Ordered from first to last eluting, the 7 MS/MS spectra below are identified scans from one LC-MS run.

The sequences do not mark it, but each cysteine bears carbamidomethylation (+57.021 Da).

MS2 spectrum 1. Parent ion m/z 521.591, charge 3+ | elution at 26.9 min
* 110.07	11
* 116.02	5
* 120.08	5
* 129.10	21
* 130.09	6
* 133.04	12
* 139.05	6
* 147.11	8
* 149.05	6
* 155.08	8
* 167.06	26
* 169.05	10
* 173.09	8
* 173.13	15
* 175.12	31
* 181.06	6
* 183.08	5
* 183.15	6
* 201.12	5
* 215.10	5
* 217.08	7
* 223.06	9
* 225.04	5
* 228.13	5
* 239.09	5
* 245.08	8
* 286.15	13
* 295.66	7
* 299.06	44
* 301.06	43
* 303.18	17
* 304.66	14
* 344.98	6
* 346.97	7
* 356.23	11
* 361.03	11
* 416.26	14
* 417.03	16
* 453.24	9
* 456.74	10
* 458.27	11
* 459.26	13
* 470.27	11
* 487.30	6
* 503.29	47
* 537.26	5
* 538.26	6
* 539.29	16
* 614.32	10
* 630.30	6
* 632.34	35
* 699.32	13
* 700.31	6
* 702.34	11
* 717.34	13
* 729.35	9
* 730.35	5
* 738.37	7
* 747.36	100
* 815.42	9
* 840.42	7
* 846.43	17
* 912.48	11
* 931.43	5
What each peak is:
y1 +R 175.12
y2 +Q 303.18
y3 +L 416.26
y4 +S 503.29
y5 +E 632.34
y6 +D 747.36
y7 +V 846.43
b3 +KNI 356.23
b4 +N 470.27
b5 +C 630.30
b6 +S 717.34
b8 +VD 931.43
y2-17 286.15
y5-18 614.32
y6-18 729.35
b4-17 453.24
b6-18 699.32
b6-17 700.31
internal SL-28 173.13
internal SL 201.12
internal VD 215.10
internal ES 217.08
internal NI 228.13
internal DE 245.08
imm. C(cam) 133.04
Candidates: {"KNINCSVDESLQR": 0.99}

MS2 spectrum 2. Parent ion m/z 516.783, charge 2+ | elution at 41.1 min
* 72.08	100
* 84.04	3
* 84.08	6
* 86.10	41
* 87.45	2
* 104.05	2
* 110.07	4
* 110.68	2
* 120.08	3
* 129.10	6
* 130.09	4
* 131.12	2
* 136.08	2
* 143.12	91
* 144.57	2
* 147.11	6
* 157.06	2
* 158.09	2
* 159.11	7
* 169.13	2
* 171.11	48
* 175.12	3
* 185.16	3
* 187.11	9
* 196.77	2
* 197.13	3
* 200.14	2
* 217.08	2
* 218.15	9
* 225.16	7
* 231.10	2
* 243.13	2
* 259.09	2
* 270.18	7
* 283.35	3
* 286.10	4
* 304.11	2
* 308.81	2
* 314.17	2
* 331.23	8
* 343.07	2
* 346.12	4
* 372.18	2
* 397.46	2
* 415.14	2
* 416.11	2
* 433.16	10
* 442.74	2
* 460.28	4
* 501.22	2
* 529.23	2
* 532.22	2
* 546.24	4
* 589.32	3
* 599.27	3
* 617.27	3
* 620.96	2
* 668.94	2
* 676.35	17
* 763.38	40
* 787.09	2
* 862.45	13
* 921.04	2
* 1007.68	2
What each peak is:
y1 +K 147.11
y2 +A 218.15
y3 +L 331.23
y4 +E 460.28
y5 +E 589.32
y6 +S 676.35
y7 +S 763.38
y8 +V 862.45
b2 +GL 171.11
b3 +V 270.18
y1-18 129.10
y1-17 130.09
y2-18 200.14
a2 143.12
internal VS-28 159.11
internal VS 187.11
internal SE 217.08
internal EE-28 231.10
internal EL 243.13
internal EE 259.09
internal SSE-18 286.10
internal SSE 304.11
internal ELA 314.17
internal SEE 346.12
internal EEL 372.18
internal SSEE 433.16
imm. V 72.08
imm. E-18 84.04
imm. K-17 84.08
imm. L/I 86.10
Candidates: {"GLVSSEELAK": 0.99}

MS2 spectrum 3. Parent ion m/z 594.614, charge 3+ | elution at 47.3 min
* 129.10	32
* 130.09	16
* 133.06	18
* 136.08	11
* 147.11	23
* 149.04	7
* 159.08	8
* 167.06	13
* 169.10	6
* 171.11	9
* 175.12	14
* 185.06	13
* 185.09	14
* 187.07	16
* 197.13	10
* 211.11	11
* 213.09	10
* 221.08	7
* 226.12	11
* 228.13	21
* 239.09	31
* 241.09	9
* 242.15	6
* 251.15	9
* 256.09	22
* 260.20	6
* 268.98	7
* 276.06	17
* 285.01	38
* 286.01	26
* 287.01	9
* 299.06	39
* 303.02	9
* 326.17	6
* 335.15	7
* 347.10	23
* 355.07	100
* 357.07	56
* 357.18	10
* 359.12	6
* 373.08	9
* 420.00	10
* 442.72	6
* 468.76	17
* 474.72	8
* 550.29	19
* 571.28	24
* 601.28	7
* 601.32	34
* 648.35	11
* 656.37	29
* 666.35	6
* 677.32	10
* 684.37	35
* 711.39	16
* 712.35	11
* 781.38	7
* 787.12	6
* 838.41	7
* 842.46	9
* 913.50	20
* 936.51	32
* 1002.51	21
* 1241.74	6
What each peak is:
y1 +K 147.11
y2 +I 260.20
y5 +WQH 711.39
y7 +PQ 936.51
y7(2+) 468.76
b2 +VQ 228.13
b3 +E 357.18
y1-18 129.10
y1-17 130.09
b2-17 211.11
Candidates: {"VQEMGEGDPQWQHIK": 0.90}

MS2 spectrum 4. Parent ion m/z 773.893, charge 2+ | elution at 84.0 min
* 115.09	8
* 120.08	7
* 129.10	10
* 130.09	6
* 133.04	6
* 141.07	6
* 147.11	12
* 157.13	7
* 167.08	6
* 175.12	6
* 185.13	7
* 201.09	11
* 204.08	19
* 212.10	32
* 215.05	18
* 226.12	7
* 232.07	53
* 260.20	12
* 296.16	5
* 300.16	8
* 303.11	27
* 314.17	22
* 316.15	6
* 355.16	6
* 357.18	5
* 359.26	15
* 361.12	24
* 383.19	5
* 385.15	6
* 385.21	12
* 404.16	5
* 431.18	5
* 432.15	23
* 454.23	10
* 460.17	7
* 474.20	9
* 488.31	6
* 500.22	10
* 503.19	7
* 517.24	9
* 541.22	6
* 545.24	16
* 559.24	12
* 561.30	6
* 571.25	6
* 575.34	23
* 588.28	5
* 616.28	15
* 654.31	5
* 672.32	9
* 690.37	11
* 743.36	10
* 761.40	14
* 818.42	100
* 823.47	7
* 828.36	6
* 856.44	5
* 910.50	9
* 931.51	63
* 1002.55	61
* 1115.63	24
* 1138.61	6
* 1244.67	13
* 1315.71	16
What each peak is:
y1 +K 147.11
y2 +L 260.20
y3 +V 359.26
y4 +E 488.31
y5 +S 575.34
y6 +D 690.37
y7 +A 761.40
y8 +G 818.42
y9 +L 931.51
y10 +A 1002.55
y11 +L 1115.63
y12 +E 1244.67
y13 +A 1315.71
b2 +AC 232.07
b3 +A 303.11
b4 +E 432.15
b5 +L 545.24
b6 +A 616.28
y1-18 129.10
y1-17 130.09
a2 204.08
a4 404.16
a5 517.24
a6 588.28
internal LA-28 157.13
internal LA 185.13
internal AE 201.09
internal AEL-18 296.16
internal AEL 314.17
internal SEV 316.15
internal LGAD 357.18
internal CAE 361.12
internal AELA 385.21
internal DSEV 431.18
internal CAEL 474.20
imm. C(cam) 133.04
Candidates: {"ACAELALGADSEVLK": 0.99}

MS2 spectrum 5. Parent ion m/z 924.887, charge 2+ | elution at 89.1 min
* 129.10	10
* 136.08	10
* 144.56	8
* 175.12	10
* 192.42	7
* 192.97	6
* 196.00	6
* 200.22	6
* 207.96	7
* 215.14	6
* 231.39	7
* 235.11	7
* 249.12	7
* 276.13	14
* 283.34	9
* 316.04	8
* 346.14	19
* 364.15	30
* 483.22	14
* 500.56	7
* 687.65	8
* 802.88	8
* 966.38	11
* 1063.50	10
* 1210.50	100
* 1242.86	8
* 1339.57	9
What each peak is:
y1 +R 175.12
y8 966.38
y10 +PF 1210.50
b2 +FT 249.12
b3 +D 364.15
b3-18 346.14
internal FQ 276.13
Candidates: {"FTDFQPFCCSETGPR": 0.90}

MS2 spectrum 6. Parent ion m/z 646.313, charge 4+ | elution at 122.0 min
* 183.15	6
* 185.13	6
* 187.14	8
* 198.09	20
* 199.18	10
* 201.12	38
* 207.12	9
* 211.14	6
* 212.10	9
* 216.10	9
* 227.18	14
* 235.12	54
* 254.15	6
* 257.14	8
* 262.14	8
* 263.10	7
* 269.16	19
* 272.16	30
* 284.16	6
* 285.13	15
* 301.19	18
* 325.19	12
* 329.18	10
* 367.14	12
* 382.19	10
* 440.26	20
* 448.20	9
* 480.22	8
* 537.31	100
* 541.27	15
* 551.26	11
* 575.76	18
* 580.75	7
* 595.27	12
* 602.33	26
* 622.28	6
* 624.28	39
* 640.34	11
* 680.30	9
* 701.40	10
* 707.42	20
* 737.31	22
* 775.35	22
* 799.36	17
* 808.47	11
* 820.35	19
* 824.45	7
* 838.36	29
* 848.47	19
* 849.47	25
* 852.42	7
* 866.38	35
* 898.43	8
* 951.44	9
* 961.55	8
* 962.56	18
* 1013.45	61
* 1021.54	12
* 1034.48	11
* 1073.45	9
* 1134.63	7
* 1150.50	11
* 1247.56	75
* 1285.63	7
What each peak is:
y4 551.26
y5 +E 680.30
y6 +W 866.38
y7 +F 1013.45
y8 +H 1150.50
y8(2+) 575.76
y9 +P 1247.56
y9(2+) 624.28
b5 622.28
b6 +D 737.31
b7 +T 838.36
b8 +L 951.44
b7-18 820.35
b9-18 1034.48
internal TVA-18 254.15
internal TVA 272.16
internal PHF 382.19
Candidates: {"KYSNEDTLTVAIPHFWENFDR": 0.99}

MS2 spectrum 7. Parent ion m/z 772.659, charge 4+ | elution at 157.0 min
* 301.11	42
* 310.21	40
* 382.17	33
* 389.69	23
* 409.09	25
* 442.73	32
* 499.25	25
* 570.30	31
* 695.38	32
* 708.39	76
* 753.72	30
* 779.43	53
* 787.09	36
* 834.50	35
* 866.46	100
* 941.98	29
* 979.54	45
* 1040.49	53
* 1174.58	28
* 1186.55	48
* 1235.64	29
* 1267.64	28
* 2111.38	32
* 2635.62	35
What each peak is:
y6 708.39
y7 +A 779.43
y8 +S 866.46
y9 +L 979.54
y12 +GCA 1267.64
b3 +ENG 301.11
b5 +VV 499.25
b7 +PV 695.38
b4-18 382.17
internal PVI 310.21
internal PVIME 570.30
Candidates: {"ENGVVPVIMEILGQDILGCALSAPLTSYK": 0.90}

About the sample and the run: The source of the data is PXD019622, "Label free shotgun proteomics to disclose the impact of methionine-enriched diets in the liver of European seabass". Sampled organism(s): Dicentrarchus labrax. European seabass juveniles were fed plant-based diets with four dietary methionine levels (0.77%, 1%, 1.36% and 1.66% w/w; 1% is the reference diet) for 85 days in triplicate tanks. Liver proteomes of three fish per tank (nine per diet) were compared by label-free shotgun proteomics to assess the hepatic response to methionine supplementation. Sample details: material: liver; time: 85 days of feeding. Protein cleavage by trypsin. Instrument | Q Exactive.